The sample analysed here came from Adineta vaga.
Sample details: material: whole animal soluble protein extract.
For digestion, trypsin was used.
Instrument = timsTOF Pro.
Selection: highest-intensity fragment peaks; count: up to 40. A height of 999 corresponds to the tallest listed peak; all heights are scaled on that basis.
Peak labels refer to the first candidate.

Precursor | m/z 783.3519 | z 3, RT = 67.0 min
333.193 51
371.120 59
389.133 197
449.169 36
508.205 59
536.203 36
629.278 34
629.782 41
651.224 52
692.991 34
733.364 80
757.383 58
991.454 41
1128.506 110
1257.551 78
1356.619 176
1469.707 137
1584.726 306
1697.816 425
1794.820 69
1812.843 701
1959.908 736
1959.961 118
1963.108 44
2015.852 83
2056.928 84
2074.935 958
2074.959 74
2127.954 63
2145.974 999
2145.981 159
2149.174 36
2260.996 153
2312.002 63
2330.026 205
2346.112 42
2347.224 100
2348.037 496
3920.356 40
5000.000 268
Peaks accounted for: y2 +WK (333.19), y5 +RDE (733.36), y7 +EE (991.45), y8 +H (1128.51), y9 +E (1257.55), y9 2+ (629.28), y10 +V (1356.62), y11 +L (1469.71), y12 +D (1584.73), y13 +L (1697.82), y14 +D (1812.84), y15 +F (1959.91), y16 +D (2074.94), y17 +A (2145.97), y18 +D (2261.00), b4 (389.13), b5 +F (536.20), b6 +D (651.22), b17 (2015.85), y14-H2O (1794.82), y16-H2O (2056.93), y17-H2O (2127.95), b4-H2O (371.12), a5 (508.21), prec (2348.04), int DADF (449.17), y9 2+ iso1 (629.78)
Peptide call: SDADFDLDLVEHEERDEWK
Posterior probability: 99%
Other candidates: nothing close
PTMs: none; Error: +4.2 ppm; Intensity explained: 83%; Bonds covered: 14 of 18; Measured neutral mass: 2347.034 Da; Residues the ladder does not order: R15-E17, W18-K19